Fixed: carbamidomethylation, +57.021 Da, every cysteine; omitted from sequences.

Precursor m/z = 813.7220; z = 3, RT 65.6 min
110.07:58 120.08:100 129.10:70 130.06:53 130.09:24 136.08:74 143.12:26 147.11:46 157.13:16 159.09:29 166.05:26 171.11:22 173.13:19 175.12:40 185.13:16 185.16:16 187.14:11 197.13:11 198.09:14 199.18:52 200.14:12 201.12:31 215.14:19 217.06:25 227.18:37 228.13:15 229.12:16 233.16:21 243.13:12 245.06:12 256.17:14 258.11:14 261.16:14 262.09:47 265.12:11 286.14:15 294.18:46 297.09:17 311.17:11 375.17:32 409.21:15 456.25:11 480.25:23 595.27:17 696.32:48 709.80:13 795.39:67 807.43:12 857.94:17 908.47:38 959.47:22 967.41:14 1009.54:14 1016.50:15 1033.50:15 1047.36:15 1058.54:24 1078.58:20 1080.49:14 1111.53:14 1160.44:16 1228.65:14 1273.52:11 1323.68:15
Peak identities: y1 = 147.11, y2 = 294.18, y3 = 409.21, y4 = 480.25, y5 = 595.27, y6 = 696.32, y7 = 795.39, y8 = 908.47, y10 = 1078.58, y13 = 1323.68, b2 = 262.09, b3 = 375.17, b13(2+) = 709.80, y1-18 = 129.10, y1-17 = 130.09, y18-18(2+) = 959.47, b2-64 = 198.09, b2-17 = 245.06, b3-64 = 311.17, b11-17 = 1273.52, GL-28 internal = 143.12, GL internal = 171.11, VT-28 internal = 173.13, LL-28 internal = 199.18, NL-28 internal = 200.14, VT internal = 201.12, LE-28 internal = 215.14, LL internal = 227.18, NL internal = 228.13, LE internal = 243.13, EQ internal = 258.11, imm. H = 110.07, imm. F = 120.08
Possible sequences:
1. M[+15.9949]NLEQAFHESSAGLLVTDADFK (prob. 99%)
Mods: oxidation on M1; Elemental formula: C106H163N27O37S; Precursor mass error: +0.7 ppm; Share of listed intensity explained: 62%; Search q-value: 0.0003; Measured neutral mass: 2438.144 Da

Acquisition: Proteins were subjected to digestion with trypsin. Instrument: Orbitrap Exploris 480; fragmentation: HCD.